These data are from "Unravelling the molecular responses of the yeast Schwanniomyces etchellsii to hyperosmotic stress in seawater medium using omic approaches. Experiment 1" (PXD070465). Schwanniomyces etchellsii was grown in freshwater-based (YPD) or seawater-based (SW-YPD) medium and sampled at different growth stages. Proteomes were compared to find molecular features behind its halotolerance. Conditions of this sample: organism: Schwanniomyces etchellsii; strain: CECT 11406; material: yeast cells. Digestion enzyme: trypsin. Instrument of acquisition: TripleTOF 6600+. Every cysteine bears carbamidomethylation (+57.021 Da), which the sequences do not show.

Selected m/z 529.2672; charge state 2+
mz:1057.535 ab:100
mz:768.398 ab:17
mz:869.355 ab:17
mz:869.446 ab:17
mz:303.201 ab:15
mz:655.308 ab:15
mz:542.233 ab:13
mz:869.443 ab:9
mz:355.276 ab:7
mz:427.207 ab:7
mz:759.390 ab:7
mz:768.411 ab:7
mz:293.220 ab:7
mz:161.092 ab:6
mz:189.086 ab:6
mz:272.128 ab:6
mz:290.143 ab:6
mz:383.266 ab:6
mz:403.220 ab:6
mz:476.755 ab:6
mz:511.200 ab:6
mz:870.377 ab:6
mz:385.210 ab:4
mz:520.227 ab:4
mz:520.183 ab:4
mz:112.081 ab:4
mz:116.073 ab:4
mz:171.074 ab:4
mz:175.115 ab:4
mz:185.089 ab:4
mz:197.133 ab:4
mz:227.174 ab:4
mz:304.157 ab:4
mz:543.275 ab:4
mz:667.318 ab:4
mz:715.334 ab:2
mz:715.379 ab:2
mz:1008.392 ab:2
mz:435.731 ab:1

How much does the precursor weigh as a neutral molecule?
That works out to 1056.520 Da: (m/z − 1.00728) × 2.

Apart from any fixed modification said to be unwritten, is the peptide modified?
No.

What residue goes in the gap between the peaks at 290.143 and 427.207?
Gap: 137.064 | Match: histidine (H) | Residue mass: 137.059

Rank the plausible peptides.
  STTLLDHDR | secure, 99%

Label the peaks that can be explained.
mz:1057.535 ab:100 p
mz:768.398 ab:17 b7
mz:869.355 ab:17 ?
mz:869.446 ab:17 y7
mz:303.201 ab:15 ?
mz:655.308 ab:15 y5
mz:542.233 ab:13 y4
mz:869.443 ab:9 ?
mz:355.276 ab:7 ?
mz:427.207 ab:7 y3
mz:759.390 ab:7 ?
mz:768.411 ab:7 ?
mz:293.220 ab:7 ?
mz:161.092 ab:6 a2
mz:189.086 ab:6 b2
mz:272.128 ab:6 b3-18
mz:290.143 ab:6 y2
mz:383.266 ab:6 ?
mz:403.220 ab:6 b4
mz:476.755 ab:6 y8-18^2
mz:511.200 ab:6 ?
mz:870.377 ab:6 ?
mz:385.210 ab:4 b4-18
mz:520.227 ab:4 ?
mz:520.183 ab:4 ?
mz:112.081 ab:4 ?
mz:116.073 ab:4 ?
mz:171.074 ab:4 b2-18
mz:175.115 ab:4 ?
mz:185.089 ab:4 ?
mz:197.133 ab:4 ?
mz:227.174 ab:4 ?
mz:304.157 ab:4 ?
mz:543.275 ab:4 ?
mz:667.318 ab:4 ?
mz:715.334 ab:2 ?
mz:715.379 ab:2 ?
mz:1008.392 ab:2 ?
mz:435.731 ab:1 ?

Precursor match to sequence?
The expected m/z is 529.2673, making the error -0.1 ppm.

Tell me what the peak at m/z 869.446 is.
You are looking at y7 at m/z 869.446, which corresponds to the last 7 residues (TLLDHDR), charge 1+.

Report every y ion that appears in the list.
y2, y3, y4, y5 and y7.

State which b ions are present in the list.
b2, b4 and b7.